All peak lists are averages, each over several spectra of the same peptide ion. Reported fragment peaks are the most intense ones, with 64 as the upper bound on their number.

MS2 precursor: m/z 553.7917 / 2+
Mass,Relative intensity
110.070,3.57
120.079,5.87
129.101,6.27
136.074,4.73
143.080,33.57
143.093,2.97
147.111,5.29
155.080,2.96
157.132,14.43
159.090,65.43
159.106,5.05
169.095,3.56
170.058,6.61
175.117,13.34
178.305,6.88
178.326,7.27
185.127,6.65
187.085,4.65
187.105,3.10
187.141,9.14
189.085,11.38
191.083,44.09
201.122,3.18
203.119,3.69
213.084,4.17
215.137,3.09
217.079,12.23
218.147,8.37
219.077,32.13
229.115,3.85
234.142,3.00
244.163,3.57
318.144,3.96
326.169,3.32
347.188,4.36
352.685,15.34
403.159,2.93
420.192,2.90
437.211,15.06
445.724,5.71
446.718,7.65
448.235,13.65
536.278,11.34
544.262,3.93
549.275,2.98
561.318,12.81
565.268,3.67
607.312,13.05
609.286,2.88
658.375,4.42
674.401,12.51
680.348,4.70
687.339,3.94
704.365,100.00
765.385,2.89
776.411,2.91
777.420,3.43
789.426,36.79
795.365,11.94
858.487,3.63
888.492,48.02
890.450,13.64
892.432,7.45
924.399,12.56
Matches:
* SMVDLLTEAK (0.99)
PTMs: none
Molecular formula: C47H83N11O17S
Intensity explained: 31%
Cleavages seen: 8 of 9
Protein: Multifunctional conjugation protein TraI (traI, P14565)
Residues: 883-892
Order not fixed by the main ion series: S1-M2
Assigned peaks:
129.101 y1-18
147.111 y1
191.083 a2
201.122 y2-17
218.147 y2
219.077 b2
318.144 b3
347.188 y3
448.235 y4
561.318 y5
674.401 y6
789.426 y7
888.492 y8

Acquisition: The biological source of the sample is Escherichia coli. Fragmentation used: HCD.